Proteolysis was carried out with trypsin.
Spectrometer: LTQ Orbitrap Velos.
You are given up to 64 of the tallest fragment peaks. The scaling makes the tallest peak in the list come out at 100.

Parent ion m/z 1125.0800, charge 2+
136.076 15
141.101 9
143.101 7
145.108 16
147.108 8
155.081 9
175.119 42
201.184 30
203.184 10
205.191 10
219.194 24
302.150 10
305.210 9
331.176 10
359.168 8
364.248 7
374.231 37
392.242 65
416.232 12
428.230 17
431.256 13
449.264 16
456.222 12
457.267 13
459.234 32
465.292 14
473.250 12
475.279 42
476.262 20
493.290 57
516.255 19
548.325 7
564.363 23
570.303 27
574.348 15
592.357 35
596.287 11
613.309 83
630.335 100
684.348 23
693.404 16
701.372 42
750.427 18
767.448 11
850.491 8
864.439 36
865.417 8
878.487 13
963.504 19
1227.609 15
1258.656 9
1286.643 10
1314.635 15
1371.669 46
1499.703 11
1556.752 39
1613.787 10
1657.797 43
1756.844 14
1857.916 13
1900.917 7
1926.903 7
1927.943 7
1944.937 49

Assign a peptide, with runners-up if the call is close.
(+304.21)-STVTGQGSTYVYAPGPGFR
Confidence: 0.99

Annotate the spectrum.
175.119 (y1+), 476.262 (y4+), 630.335 (y6+), 701.372 (y7+), 864.439 (y8+), 963.504 (y9+), 1227.609 (y11+), 1314.635 (y12+), 1371.669 (y13+), 1499.703 (y14+), 1556.752 (y15+), 1657.797 (y16+), 1756.844 (y17+), 1857.916 (y18+), 392.242 (b1+), 493.290 (b2+), 592.357 (b3+), 693.404 (b4+), 750.427 (b5+), 878.487 (b6+), 1286.643 (b10+), 1927.943 (b17+), 459.234 (y4-NH3+), 516.255 (y5-NH3+), 613.309 (y6-NH3+), 684.348 (y7-NH3+), 475.279 (b2-H2O+), 574.348 (b3-H2O+), 364.248 (a1+), 465.292 (a2+), 564.363 (a3+), 850.491 (a6+), 1258.656 (a10+), 155.081 (int(PG)), 302.150 (int(PGF)), 359.168 (int(GPGF)), 456.222 (int(PGPGF)), 136.076 (imm(Y)), 305.210 (tag ion)

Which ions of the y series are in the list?
y1, y4, y6, y7, y8, y9, y11, y12, y13, y14, y15, y16, y17 and y18.

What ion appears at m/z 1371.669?
m/z 1371.669 is identified as y13+, representing the last 13 residues (GSTYVYAPGPGFR), charge 1+.

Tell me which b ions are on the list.
b1, b2, b3, b4, b5, b6, b10 and b17.